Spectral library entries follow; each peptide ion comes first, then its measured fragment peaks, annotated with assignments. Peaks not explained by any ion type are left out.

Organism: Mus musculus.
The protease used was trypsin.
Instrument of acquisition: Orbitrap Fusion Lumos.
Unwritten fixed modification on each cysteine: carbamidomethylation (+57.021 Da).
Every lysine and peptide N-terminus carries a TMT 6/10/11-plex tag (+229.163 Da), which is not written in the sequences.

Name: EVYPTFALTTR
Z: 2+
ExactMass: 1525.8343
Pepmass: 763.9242
112.087 0.06 = immonium R-NH3; 120.081 0.29 = immonium F; 136.076 0.06 = immonium Y;
157.108 0.03 = y1-H2O; 158.092 0.11 = y1-NH3; 171.113 0.06 = int PT-CO;
175.108 0.04 = int TT-CO; 175.119 0.51 = y1; 181.097 0.11 = int PT-H2O;
197.129 0.03 = int LT-H2O; 199.108 0.11 = int PT; 203.103 0.05 = int TT;
215.139 0.03 = int LT; 219.113 0.04 = int FA; 230.170 0.81 = cleaved tag;
259.140 0.15 = y2-NH3; 268.165 0.05 = int ALT-H2O; 276.166 0.12 = y2;
286.176 0.04 = int ALT; 320.161 0.05 = int TFA; 328.166 0.12 = int PTF-H2O;
331.218 0.59 = a1; 346.176 0.17 = int PTF; 360.188 0.14 = y3-NH3;
362.171 0.04 = int YPT; 377.214 0.10 = y3; 387.223 0.05 = int ALTT;
417.213 0.43 = int PTFA; 430.286 0.40 = a2; 458.281 1.00 = b2;
472.287 0.06 = y4-H2O; 490.298 0.09 = y4; 530.297 0.11 = int PTFAL;
561.335 0.06 = y5; 593.350 0.22 = a3; 621.345 0.97 = b3;
708.404 0.11 = y6; 718.395 0.06 = b4; 754.919 0.21 = p-H2O^2;
791.448 0.08 = y7-H2O; 792.429 0.03 = y7-NH3; 801.435 0.39 = b5-H2O;
809.451 0.10 = y7; 819.445 0.49 = b5; 888.493 0.04 = y8-H2O;
889.478 0.09 = y8-NH3; 906.504 0.95 = y8; 938.520 0.12 = a6;
948.502 0.07 = b6-H2O; 966.513 0.30 = b6; 1009.557 0.03 = a7;
1037.550 0.43 = b7; 1069.568 0.57 = y9; 1150.632 0.17 = b8;
1168.635 0.53 = y10; 1233.674 0.03 = b9-H2O
$$$$
Estimated confidence: secure